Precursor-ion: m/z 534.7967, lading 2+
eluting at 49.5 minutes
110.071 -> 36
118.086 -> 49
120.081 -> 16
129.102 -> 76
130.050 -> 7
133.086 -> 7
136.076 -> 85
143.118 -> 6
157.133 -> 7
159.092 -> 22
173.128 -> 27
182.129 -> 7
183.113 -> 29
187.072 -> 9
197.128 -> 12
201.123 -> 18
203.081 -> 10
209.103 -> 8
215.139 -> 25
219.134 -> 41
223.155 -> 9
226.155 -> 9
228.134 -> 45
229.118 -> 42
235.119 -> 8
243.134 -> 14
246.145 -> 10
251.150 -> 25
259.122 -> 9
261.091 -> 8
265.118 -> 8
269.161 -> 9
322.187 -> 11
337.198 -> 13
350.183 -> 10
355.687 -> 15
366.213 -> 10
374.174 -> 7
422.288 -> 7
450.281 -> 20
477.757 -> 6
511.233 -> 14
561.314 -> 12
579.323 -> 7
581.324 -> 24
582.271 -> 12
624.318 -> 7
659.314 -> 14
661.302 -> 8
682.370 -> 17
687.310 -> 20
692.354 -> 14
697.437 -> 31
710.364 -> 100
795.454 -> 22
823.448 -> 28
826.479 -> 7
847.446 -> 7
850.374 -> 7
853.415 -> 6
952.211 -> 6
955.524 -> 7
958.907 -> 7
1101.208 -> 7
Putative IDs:
1. KAHLMEIQV (very strong)
PTMs: none; Elemental formula: C47H81N13O13S; Theoretical neutral mass: 1067.5798 Da; Mass error: -0.8 ppm; Explained intensity: 43%; Bond coverage: 6 of 8; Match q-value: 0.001; Species: Homo sapiens; Stretches of unproven order: K1-H3
Ion assignments:
110.07 → Imm-H
118.09 → y1
182.13 → b2-H2O
183.11 → b2-NH3
228.13 → y2-H2O
229.12 → y2-NH3
246.15 → y2
322.19 → internal-AHL
337.20 → b3
355.69 → b6^2
374.17 → internal-LME
422.29 → a4
450.28 → b4
511.23 → internal-HLME
581.32 → b5
682.37 → a6
692.35 → b6-H2O
710.36 → b6
795.45 → a7
823.45 → b7

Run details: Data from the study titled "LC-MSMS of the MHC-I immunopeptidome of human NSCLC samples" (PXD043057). Derived from Homo sapiens. The sample: material: lung tumor tissue; clinical group: non-small cell lung carcinoma; extract: MHC class I immunoprecipitation (W6/32), eluted peptides. Protease treatment was omitted before the peptides were measured. Source instrument: orbitrap.